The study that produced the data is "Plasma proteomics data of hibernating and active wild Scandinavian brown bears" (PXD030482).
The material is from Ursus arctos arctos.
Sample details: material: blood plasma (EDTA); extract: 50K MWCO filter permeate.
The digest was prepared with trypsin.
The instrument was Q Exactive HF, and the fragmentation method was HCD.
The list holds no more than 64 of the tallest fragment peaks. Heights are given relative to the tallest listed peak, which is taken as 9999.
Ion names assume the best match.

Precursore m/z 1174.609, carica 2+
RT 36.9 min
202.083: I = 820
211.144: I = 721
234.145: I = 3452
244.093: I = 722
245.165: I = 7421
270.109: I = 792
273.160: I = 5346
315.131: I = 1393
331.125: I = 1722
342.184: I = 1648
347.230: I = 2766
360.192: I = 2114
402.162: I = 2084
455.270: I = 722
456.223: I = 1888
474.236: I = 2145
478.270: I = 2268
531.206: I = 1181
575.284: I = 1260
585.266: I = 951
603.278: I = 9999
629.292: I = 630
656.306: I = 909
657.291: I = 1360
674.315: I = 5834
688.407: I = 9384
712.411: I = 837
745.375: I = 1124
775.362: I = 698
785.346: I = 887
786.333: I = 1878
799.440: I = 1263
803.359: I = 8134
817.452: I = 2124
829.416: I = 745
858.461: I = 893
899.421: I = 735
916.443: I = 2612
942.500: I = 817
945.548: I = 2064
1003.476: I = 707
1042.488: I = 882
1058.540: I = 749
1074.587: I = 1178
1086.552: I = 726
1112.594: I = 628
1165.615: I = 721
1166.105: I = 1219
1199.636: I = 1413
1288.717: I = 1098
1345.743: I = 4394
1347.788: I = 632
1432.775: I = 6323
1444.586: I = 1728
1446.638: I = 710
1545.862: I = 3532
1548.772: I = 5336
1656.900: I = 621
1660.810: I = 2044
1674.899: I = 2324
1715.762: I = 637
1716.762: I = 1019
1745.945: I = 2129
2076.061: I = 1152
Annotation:
m/z 234.145: y2 +SK
m/z 347.230: y3 +L
m/z 478.270: y4 +M
m/z 688.407: y6 +PL
m/z 817.452: y7 +E
m/z 945.548: y8 +K
m/z 1074.587: y9 +E
m/z 1288.717: y11 +IT
m/z 1345.743: y12 +G
m/z 1432.775: y13 +S
m/z 1545.862: y14 +L
m/z 1674.899: y15 +E
m/z 1745.945: y16 +A
m/z 2076.061: y19 +SNE
m/z 273.160: b2 +[Delta:H(2)C(2)]-VF
m/z 360.192: b3 +S
m/z 474.236: b4 +N
m/z 603.278: b5 +E
m/z 674.315: b6 +A
m/z 803.359: b7 +E
m/z 916.443: b8 +L
m/z 1003.476: b9 +S
m/z 1660.810: b15
m/z 799.440: y7-H2O
m/z 1656.900: y15-H2O
m/z 342.184: b3-H2O
m/z 456.223: b4-H2O
m/z 585.266: b5-H2O
m/z 656.306: b6-H2O
m/z 657.291: b6-NH3
m/z 785.346: b7-H2O
m/z 786.333: b7-NH3
m/z 899.421: b8-NH3
m/z 1042.488: b10-H2O
m/z 245.165: a2
m/z 575.284: a5
m/z 775.362: a7
m/z 1166.105: parent-NH3^2+
m/z 202.083: int. SN
m/z 211.144: int. PL
m/z 244.093: int. NE
m/z 315.131: int. NEA
m/z 331.125: int. SNE
m/z 402.162: int. SNEA
m/z 455.270: int. PLML
Best match: [Delta:H(2)C(2)]-VFSNEAELSGITEKEPLMLSK
Estimated probability: 85%
Other possibilities: none found
PTMs: an acetaldehyde adduct on the N-terminus
Theoretical neutral mass: 2347.1981 Da
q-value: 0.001
Observed mass: 2347.203 Da